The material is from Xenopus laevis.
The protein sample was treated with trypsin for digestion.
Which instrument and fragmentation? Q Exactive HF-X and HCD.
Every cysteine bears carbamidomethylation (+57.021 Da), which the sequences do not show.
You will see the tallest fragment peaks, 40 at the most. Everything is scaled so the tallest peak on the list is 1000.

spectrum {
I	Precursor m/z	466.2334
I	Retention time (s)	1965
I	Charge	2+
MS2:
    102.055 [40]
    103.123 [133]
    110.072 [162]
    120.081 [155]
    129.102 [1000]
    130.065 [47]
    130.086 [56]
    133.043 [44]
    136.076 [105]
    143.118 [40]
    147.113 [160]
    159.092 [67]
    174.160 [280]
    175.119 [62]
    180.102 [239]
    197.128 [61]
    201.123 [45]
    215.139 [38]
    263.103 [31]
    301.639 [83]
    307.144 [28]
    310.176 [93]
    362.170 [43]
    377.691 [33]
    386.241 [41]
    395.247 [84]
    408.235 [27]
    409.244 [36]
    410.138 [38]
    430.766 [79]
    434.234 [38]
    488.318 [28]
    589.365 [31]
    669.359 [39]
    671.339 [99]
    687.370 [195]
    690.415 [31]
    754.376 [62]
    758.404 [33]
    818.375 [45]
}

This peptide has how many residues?
A total of 7 residues.

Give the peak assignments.
immonium F 120.081, y1-H2O+ 129.102, y1-NH3+ 130.086, immonium Y 136.076, y1+ 147.113, b2-CH4SO+ 197.128, y2+ 310.176, y3+ 409.244, parent-CH4SO++ 434.234, y5+ 671.339, y6-CH4SO+ 754.376, y6+ 818.375

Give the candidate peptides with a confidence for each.
LM(ox)FDVYK, 99%

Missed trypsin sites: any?
Count: 0.

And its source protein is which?
Dentin matrix acidic phosphoprotein 1 (LOC108706126, A0A8J0UA39), residues 707 to 713; number of other genes with the same peptide: 2.